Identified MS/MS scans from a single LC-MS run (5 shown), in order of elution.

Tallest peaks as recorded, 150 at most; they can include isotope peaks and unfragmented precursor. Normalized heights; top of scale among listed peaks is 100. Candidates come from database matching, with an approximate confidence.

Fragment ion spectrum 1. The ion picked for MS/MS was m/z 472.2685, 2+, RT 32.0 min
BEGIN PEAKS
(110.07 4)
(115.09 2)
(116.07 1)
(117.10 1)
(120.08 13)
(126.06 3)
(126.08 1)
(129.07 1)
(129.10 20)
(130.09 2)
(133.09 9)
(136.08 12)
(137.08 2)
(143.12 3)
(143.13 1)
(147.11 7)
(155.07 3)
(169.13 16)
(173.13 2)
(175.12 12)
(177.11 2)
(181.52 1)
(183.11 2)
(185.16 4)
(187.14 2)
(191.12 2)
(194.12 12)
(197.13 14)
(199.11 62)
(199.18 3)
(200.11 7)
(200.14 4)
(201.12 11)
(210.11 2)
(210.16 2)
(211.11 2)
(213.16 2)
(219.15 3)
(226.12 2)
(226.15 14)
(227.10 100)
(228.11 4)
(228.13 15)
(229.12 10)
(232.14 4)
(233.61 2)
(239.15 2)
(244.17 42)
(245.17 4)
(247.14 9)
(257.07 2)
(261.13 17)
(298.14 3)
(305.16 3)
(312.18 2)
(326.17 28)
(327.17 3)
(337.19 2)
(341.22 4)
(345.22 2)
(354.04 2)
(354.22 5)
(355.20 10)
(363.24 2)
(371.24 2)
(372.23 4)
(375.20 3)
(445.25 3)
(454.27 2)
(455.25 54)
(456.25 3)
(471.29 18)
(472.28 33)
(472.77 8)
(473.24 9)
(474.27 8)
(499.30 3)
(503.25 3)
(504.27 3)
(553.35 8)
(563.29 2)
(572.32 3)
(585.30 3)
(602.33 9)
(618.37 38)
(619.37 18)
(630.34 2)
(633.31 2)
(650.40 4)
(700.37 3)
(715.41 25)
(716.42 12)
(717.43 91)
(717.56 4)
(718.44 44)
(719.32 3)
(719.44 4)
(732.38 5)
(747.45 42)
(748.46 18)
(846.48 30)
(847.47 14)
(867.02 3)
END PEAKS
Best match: PEVFVQPK 99%
Elemental formula: C45H70N10O12 | Share of listed intensity explained: 58% | Bond coverage: 6 of 7 | From protein: mRNA-decapping enzyme 1A (DCP1A, Q9NPI6) | Protein's organism: Homo sapiens
Fragment ions:
mz,ion
147.11,y1 +K
244.17,y2 +P
372.23,y3 +Q
618.37,y5 +FV
717.43,y6 +V
846.48,y7 +E
227.10,b2 +PE
326.17,b3 +V
700.37,b6 +FVQ
129.10,y1-H2O
130.09,y1-NH3
226.15,y2-H2O
354.22,y3-H2O
355.20,y3-NH3
454.27,y4-NH3
199.11,a2
200.14,int VQ-CO
201.12,int EV-CO
211.11,int EV-H2O
219.15,int VF-CO
226.12,int QP
228.13,int VQ
229.12,int EV
247.14,int VF
375.20,int FVQ
474.27,int VFVQ
120.08,immonium F
200.11,a2 isotope
228.11,b2 isotope
245.17,y2 isotope
327.17,b3 isotope
619.37,y5 isotope
718.44,y6 isotope
719.44,y6 2nd isotope
847.47,y7 isotope

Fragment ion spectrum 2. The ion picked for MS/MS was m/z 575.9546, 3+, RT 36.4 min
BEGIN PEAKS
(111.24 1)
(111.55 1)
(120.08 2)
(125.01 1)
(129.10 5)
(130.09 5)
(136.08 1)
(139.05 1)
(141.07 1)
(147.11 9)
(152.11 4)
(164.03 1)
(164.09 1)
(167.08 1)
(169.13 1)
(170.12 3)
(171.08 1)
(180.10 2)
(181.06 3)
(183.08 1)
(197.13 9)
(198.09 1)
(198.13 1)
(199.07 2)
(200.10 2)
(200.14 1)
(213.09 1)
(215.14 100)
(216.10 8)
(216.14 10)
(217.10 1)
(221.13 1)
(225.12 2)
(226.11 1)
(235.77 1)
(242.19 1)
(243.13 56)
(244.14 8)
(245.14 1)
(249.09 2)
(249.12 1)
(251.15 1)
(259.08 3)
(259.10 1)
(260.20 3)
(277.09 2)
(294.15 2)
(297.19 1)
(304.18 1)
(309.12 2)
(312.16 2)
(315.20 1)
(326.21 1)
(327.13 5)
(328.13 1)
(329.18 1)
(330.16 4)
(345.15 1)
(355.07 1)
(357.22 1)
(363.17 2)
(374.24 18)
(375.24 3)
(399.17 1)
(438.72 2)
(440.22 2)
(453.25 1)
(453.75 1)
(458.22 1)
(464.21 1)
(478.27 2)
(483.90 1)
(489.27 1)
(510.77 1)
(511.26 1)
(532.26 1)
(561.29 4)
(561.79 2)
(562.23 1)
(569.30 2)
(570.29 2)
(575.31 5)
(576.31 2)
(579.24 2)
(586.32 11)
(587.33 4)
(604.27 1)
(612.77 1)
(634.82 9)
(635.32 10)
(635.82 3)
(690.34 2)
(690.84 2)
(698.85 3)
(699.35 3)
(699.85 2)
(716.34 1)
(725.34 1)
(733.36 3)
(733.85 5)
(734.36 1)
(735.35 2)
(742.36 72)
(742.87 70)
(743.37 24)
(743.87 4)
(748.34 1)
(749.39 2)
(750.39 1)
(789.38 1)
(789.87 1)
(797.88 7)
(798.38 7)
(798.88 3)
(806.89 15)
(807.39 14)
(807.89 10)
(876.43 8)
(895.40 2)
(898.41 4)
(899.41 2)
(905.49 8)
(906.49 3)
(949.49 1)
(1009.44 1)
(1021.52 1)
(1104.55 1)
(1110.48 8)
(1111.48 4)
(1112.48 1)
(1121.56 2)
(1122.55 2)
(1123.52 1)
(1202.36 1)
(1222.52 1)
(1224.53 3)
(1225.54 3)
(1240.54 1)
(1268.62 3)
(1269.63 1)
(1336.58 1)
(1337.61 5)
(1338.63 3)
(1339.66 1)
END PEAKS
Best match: LESQFTDRYPDNLK 99%
Elemental formula: C76H116N20O26 | Share of listed intensity explained: 82% | Bond coverage: 13 of 13 | From protein: Thyroid transcription factor 1-associated protein 26 (CCDC59, Q9P031) | Protein's organism: Homo sapiens
Fragment ions:
mz,ion
147.11,y1 +K
260.20,y2 +L
374.24,y3 +N
489.27,y4 +D
586.32,y5 +P
749.39,y6 +Y
905.49,y7 +R
453.25,y7 2+
510.77,y8 2+ +D
1121.56,y9 +T
561.29,y9 2+
1268.62,y10 +F
634.82,y10 2+
698.85,y11 2+ +Q
742.36,y12 2+ +S
806.89,y13 2+ +E
243.13,b2 +LE
330.16,b3 +S
458.22,b4 +Q
129.10,y1-H2O
130.09,y1-NH3
242.19,y2-H2O
357.22,y3-NH3
569.30,y5-NH3
1104.55,y9-NH3
690.34,y11-NH3 2+
733.36,y12-H2O 2+
733.85,y12-NH3 2+
797.88,y13-H2O 2+
225.12,b2-H2O
312.16,b3-H2O
440.22,b4-H2O
1123.52,b9-NH3
215.14,a2
198.09,int SQ-H2O
213.09,int PD
216.10,int SQ
221.13,int FT-CO
249.12,int FT
327.13,int PDN
363.17,int SQF
532.26,int DRYP
120.08,immonium F
136.08,immonium Y
216.14,a2 isotope
217.10,int SQ isotope
244.14,b2 isotope
245.14,b2 2nd isotope
328.13,int PDN isotope
375.24,y3 isotope
453.75,y7 2+ isotope
561.79,y9 2+ isotope
587.33,y5 isotope
635.32,y10 2+ isotope
635.82,y10 2+ 2nd isotope
690.84,y11-NH3 2+ isotope
699.35,y11 2+ isotope
699.85,y11 2+ 2nd isotope
734.36,y12-NH3 2+ isotope
742.87,y12 2+ isotope
743.37,y12 2+ 2nd isotope
743.87,y12 2+ 3rd isotope
750.39,y6 isotope
798.38,y13-H2O 2+ isotope
798.88,y13-H2O 2+ 2nd isotope
807.39,y13 2+ isotope
807.89,y13 2+ 2nd isotope
906.49,y7 isotope
1122.55,y9 isotope
1269.63,y10 isotope

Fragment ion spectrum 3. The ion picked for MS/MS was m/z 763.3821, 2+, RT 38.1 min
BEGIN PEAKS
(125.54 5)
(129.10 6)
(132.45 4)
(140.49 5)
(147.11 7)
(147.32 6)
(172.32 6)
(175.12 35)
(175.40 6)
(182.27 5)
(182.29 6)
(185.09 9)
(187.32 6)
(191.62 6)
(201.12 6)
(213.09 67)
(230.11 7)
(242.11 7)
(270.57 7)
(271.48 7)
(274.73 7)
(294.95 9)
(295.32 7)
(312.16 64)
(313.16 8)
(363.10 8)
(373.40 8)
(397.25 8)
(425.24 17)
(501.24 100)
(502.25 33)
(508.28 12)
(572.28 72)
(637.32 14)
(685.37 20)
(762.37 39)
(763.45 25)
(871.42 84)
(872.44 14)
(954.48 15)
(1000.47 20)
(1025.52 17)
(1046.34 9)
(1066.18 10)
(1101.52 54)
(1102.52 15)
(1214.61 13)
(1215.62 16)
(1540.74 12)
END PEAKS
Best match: PDVLTEGELAPNDR 99%
Elemental formula: C64H104N18O25 | Share of listed intensity explained: 72% | Bond coverage: 9 of 13 | From protein: Terminal uridylyltransferase 7 (TUT7, Q5VYS8) | Protein's organism: Homo sapiens
Fragment ions:
mz,ion
175.12,y1 +R
501.24,y4 +PND
572.28,y5 +A
685.37,y6 +L
871.42,y8 +GE
1000.47,y9 +E
1101.52,y10 +T
1214.61,y11 +L
213.09,b2 +PD
312.16,b3 +V
425.24,b4 +L
954.48,b9
1025.52,b10 +A
508.28,b5-H2O
637.32,b6-H2O
185.09,a2
502.25,y4 isotope
1102.52,y10 isotope
1215.62,y11 isotope

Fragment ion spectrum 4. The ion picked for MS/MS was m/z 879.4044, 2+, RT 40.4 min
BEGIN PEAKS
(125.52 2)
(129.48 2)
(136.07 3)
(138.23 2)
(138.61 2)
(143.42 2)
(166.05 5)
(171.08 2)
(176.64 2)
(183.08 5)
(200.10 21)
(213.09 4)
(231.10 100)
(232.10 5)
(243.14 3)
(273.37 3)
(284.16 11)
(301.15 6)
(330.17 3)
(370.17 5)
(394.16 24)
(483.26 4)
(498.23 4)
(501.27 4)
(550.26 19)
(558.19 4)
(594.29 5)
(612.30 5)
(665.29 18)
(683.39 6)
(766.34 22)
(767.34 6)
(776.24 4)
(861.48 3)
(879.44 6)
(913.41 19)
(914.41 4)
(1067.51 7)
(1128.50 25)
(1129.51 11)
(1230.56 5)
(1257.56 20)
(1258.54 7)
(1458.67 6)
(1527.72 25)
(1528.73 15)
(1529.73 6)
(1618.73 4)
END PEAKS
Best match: AQTSLESQFTDRYPD 99%
Elemental formula: C75H112N20O29 | Share of listed intensity explained: 76% | Bond coverage: 10 of 14 | From protein: Thyroid transcription factor 1-associated protein 26 (CCDC59, Q9P031) | Protein's organism: Homo sapiens
Fragment ions:
mz,ion
231.10,y2 +PD
394.16,y3 +Y
550.26,y4 +R
665.29,y5 +D
766.34,y6 +T
913.41,y7 +F
1128.50,y9 +SQ
200.10,b2 +AQ
301.15,b3 +T
501.27,b5 +SL
1527.72,b13
213.09,y2-H2O
183.08,b2-NH3
370.17,b4-H2O
483.26,b5-H2O
612.30,b6-H2O
243.14,int LE
330.17,int SLE
136.07,immonium Y
232.10,y2 isotope
767.34,y6 isotope
914.41,y7 isotope
1129.51,y9 isotope
1528.73,b13 isotope
1529.73,b13 2nd isotope

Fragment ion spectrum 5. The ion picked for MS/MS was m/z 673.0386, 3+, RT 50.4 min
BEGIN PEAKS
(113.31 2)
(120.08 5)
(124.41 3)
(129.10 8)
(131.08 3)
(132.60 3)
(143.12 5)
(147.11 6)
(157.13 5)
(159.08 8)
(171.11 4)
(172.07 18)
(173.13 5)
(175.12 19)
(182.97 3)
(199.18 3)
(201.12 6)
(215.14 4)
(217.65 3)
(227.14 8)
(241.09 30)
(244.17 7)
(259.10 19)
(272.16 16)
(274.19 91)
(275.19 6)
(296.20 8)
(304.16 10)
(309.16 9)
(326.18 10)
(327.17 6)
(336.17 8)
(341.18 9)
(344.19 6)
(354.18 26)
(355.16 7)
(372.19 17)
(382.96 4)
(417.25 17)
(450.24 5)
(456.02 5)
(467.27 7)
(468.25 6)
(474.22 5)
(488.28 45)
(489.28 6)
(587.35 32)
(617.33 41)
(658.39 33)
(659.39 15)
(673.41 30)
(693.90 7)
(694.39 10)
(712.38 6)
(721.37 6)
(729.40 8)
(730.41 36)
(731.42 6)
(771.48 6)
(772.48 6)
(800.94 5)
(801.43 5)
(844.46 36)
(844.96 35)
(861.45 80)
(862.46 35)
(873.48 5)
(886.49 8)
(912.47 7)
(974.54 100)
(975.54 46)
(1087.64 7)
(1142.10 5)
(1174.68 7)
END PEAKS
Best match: GM[+15.9949]VVIRGNSIIMLEALER 98%
Elemental formula: C86H153N25O26S2 | Share of listed intensity explained: 49% | Bond coverage: 8 of 17 | From protein: Small nuclear ribonucleoprotein G (SNRPG, P62308) | Protein's organism: Homo sapiens
Fragment ions:
mz,ion
175.12,y1 +R
304.16,y2 +E
417.25,y3 +L
488.28,y4 +A
617.33,y5 +E
730.41,y6 +L
861.45,y7 +M
974.54,y8 +I
800.94,b15 2+
712.38,b7-NH3
912.47,b9-H2O
172.07,int GN
173.13,int SI-CO
201.12,int SI
241.09,int GNS-H2O
259.10,int GNS
372.19,int GNSI
489.28,y4 isotope
731.42,y6 isotope
862.46,y7 isotope
975.54,y8 isotope

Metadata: Sample from Homo sapiens. Acquired with HCD fragmentation.